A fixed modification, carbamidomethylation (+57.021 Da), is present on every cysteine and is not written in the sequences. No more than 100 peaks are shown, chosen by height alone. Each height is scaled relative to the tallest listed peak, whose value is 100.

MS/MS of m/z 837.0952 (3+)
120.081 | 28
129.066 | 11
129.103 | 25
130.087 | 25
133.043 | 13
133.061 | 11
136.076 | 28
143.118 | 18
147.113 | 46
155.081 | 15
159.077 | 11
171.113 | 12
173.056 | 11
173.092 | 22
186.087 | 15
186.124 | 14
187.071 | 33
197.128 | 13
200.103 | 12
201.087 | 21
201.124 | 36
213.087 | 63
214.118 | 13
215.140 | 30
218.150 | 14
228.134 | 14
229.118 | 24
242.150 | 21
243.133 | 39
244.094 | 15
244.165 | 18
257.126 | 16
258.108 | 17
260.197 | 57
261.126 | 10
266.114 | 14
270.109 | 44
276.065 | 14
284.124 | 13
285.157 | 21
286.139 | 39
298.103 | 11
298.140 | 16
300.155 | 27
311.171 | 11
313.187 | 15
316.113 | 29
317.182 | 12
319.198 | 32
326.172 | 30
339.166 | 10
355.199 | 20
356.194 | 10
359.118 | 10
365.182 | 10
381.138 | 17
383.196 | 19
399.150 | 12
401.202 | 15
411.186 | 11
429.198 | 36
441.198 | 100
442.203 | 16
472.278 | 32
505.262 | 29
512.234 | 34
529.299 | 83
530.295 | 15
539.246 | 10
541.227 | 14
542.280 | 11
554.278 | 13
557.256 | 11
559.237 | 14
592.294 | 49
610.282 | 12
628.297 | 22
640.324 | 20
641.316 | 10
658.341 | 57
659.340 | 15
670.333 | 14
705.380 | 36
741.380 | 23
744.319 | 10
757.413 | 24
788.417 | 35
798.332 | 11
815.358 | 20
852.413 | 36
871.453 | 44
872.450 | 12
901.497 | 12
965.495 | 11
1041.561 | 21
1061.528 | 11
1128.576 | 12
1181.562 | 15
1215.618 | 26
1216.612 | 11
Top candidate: IEGEIQAPDLDISSGINVEGPDIK
How sure: 0.99
Other candidates: none
Theoretical neutral mass: 2508.2595 Da
Share of listed intensity explained: 50%
Species: Felis catus
Measured neutral mass: 2508.264 Da
Annotated peaks: internal-PDLD (441.198) | y5 (529.299) | y2 (260.197) | y6 (658.341) | y1 (147.113) | y8 (871.453) | internal-GPD (270.109) | internal-VEG (286.139) | b2 (243.133) | b4 (429.198) | y4 (472.278) | internal-PDL (326.172) | a2 (215.140) | internal-EGE (316.113) | b3 (300.155) | y12 (1215.618) | y1-H2O (129.103) | y1-NH3 (130.087) | y7 (757.413) | b7 (741.380) | internal-GIN (285.157) | y10 (1041.561) | y6-H2O (640.324) | internal-VEGP (383.196) | internal-PDLD iso1 (442.203) | a4 (401.202) | y6 iso1 (659.340) | internal-IQA (313.187) | b11 (1181.562) | b6 (670.333) | internal-PDLDI (554.278) | internal-APD (284.124) | y11 (1128.576) | y8 iso1 (872.450) | internal-EGPD (399.150) | b4-H2O (411.186) | b5 (542.280) | internal-EGE-H2O (298.103) | y12 iso1 (1216.612) | y6-NH3 (641.316)
Another precursor seems to contribute: AEGSDVANAVLDGADCIM[Oxidation]LSGETAK (3+), giving b2 (201.087) | y2 (218.150) | b3 (258.108) | y3 (319.198) | y5 (505.262) | b6 (559.237) | y6 (592.294) | y7 (705.380) | b8 (744.319) | b9 (815.358) | y8 (852.413) | y9 (965.495)

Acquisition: Species: Felis catus. Sample conditions: material: brain tissue; health: healthy. Proteins were digested with trypsin. These are HCD spectra acquired on Q Exactive HF.